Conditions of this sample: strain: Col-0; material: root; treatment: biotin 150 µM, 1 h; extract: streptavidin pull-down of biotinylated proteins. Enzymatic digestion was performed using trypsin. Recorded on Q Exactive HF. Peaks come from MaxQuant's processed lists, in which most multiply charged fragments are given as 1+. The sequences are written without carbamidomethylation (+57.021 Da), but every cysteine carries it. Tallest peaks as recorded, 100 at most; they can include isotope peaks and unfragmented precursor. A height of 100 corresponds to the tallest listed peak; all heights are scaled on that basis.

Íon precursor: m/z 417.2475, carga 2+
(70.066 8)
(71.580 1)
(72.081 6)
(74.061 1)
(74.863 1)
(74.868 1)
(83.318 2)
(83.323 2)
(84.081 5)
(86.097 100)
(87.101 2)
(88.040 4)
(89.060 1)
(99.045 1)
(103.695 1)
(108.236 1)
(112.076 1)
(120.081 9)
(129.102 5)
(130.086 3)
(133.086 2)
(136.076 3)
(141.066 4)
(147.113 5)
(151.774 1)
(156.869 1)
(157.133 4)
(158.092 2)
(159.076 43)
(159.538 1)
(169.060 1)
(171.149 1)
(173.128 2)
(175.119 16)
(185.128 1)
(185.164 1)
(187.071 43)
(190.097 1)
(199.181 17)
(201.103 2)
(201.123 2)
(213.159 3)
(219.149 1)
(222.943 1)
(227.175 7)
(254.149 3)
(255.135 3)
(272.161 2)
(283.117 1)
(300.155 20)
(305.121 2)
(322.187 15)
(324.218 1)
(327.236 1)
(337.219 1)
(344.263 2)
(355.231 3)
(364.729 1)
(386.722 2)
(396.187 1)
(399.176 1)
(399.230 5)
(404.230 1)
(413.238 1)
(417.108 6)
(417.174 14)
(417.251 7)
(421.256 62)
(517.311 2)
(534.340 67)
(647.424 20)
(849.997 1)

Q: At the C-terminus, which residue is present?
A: It is arginine (R).

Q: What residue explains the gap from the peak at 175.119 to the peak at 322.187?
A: Delta = 147.068; match: phenylalanine (F) (residue mass 147.068).

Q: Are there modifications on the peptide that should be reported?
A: Nope.

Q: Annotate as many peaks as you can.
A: y1 +R at 175.119, y2 +F at 322.187, y3 +V at 421.256, y4 +L at 534.340, y5 +L at 647.424, y5^2 at 324.218, b2 +DA at 187.071, b3 +L at 300.155, b4 +L at 413.238, y1-NH3 at 158.092, y3-NH3 at 404.230, y4-NH3 at 517.311, b2-H2O at 169.060, a1 at 88.040, a2 at 159.076, a3 at 272.161, int AL-CO at 157.133, int AL at 185.128, int LV-CO at 185.164, int LL-CO at 199.181, int LV at 213.159, int LL at 227.175, V immonium at 72.081, L/I immonium at 86.097, F immonium at 120.081, L/I immonium 13C at 87.101

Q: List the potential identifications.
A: DALLVFR - 98%

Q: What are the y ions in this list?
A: y1, y2, y3, y4 and y5.